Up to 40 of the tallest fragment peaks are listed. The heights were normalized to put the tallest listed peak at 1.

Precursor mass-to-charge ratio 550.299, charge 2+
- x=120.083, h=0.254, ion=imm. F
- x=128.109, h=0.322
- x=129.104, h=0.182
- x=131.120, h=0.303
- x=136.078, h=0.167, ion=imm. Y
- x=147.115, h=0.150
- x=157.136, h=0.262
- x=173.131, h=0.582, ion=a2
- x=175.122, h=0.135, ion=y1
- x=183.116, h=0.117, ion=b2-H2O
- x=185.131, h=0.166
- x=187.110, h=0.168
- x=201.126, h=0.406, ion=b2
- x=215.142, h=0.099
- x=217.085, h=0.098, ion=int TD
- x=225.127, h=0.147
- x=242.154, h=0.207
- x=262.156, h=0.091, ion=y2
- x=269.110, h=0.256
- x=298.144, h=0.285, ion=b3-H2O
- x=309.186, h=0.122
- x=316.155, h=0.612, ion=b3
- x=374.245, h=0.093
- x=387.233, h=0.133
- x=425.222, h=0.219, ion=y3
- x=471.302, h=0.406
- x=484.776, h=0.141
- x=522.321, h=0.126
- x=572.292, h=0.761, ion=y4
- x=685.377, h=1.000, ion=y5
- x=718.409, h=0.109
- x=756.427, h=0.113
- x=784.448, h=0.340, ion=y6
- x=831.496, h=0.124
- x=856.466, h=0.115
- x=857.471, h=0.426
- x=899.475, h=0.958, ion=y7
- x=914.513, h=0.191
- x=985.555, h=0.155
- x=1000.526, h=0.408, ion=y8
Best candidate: VTDVLFYSR
Match confidence: almost certain, 99%
Other candidates: none found
Mods: none | Formula: C51H78N12O15 | Monoisotopic mass: 1098.5710 Da | Bonds covered: 8 of 8 | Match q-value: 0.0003 | Precursor neutral mass: 1098.583 Da

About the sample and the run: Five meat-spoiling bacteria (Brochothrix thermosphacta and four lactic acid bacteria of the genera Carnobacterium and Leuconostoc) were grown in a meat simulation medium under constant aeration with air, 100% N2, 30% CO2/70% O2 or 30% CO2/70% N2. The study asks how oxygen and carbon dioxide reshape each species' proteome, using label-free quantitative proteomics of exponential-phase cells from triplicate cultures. Conditions of this sample: material: bacterial cells; medium: meat simulation medium; time: exponential growth phase. The digestion used trypsin. Acquired on Q Exactive HF-X with HCD.